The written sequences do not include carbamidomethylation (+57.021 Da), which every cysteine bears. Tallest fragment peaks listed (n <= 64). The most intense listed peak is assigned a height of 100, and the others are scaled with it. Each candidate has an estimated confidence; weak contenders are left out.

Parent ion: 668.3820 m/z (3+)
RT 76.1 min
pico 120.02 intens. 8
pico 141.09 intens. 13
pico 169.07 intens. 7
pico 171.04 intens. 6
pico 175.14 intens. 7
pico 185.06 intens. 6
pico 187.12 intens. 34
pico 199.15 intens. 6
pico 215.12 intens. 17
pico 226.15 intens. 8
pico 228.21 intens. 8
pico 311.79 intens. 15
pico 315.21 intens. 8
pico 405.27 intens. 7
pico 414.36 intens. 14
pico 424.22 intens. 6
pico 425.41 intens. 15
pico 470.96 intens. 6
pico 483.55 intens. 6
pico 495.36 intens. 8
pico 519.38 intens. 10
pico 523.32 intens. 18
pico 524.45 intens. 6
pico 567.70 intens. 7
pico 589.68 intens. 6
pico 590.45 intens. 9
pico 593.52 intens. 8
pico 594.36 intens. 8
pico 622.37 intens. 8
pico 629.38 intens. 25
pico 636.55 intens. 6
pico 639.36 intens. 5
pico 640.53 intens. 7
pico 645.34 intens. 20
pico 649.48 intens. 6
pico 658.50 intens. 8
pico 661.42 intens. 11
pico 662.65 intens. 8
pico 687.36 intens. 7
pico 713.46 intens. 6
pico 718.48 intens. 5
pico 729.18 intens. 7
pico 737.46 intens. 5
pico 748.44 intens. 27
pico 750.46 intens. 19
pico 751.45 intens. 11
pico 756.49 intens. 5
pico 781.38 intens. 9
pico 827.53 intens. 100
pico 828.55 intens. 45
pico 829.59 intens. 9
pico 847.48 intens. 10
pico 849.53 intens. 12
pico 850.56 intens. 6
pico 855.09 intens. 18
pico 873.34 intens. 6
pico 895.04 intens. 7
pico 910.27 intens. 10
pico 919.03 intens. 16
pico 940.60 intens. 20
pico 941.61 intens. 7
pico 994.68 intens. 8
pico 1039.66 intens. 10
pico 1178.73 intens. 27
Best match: TLPSAPAVVQVLPTPQTQR
Confidence: 99%
Modified residues: none; Chemical formula: C89H151N25O27; Calculated monoisotopic mass: 2002.1211 Da; Precursor mass error: +1.5 ppm; Intensity explained: 41%; Bond coverage: 7 of 18; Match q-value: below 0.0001; Protein: Uncharacterized protein (TGME49_239400, A0A125YXW8); Location: 300-318; Species: Toxoplasma gondii; Precursor neutral mass: 2002.124 Da; Order not fixed by the main ion series: T1-L2, P3-V8, V9-Q10, P13-T14, P15-Q18
Labelled peaks:
  827.53 y7
  828.55 y7+i
  187.12 a2
  629.38 y5
  940.60 y8
  523.32 b11-H2O^2
  215.12 b2
  414.36 y7^2
  1039.66 y9
  315.21 y5^2
  941.61 y8+i
  175.14 y1
  895.04 y17^2
  470.96 y8^2
  713.46 y6-NH3
  737.46 b8

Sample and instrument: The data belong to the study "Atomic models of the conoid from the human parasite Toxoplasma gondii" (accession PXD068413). Sample organism: Toxoplasma gondii. The proteins underwent trypsin digestion. The peptides were measured on Orbitrap Eclipse. Fragment m/z values are accurate only to about 0.5.